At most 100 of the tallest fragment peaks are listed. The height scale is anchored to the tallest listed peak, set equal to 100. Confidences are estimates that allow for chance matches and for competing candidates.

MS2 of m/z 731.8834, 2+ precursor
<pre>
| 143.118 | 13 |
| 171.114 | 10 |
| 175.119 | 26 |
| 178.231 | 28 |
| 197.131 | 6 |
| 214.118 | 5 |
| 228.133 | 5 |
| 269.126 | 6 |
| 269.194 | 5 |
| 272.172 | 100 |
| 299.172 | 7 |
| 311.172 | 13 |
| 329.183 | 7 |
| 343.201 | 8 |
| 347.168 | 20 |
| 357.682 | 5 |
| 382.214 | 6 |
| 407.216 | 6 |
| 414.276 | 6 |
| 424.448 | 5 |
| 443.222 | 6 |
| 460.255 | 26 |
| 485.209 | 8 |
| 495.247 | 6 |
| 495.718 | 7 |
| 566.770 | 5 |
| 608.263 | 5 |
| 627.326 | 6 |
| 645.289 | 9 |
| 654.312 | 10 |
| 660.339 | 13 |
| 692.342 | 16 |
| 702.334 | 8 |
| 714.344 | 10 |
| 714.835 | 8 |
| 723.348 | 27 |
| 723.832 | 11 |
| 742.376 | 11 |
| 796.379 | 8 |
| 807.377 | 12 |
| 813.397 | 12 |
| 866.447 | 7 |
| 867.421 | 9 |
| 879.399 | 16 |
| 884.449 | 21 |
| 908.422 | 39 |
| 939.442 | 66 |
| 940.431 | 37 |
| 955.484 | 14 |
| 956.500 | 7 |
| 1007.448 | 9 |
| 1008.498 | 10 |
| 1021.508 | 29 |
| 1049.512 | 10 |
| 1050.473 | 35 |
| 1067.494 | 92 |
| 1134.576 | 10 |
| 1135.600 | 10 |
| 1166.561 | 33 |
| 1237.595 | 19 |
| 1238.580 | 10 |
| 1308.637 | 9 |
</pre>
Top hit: VASALLTDAYADPR (99%)
Modifications: none
Elemental formula: C64H103N17O22
Precursor mass error: +4.0 ppm
Cleavages seen: 8 of 13
From protein: Uncharacterized protein (I4F81_004837, A0ACC3BXF4)
Measured neutral mass: 1461.752 Da
Order not fixed by the main ion series: V1-A2, S3-A4, A9-D12
Identified fragments: a2 (143.118) | b2 (171.114) | y1 (175.119) | y2 (272.172) | b4-H2O (311.172) | b4 (329.183) | internal ASAL (343.201) | y6 (692.342) | y7 (807.377) | y8 (908.422) | y9 (1021.508) | y10 (1134.576)

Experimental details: The sample under study is from Pyropia haitanensis. Sample conditions: material: thalli; treatment: hydrated (control). The digest was prepared with trypsin. Precursors were fragmented using HCD; instrument: Orbitrap Fusion Lumos.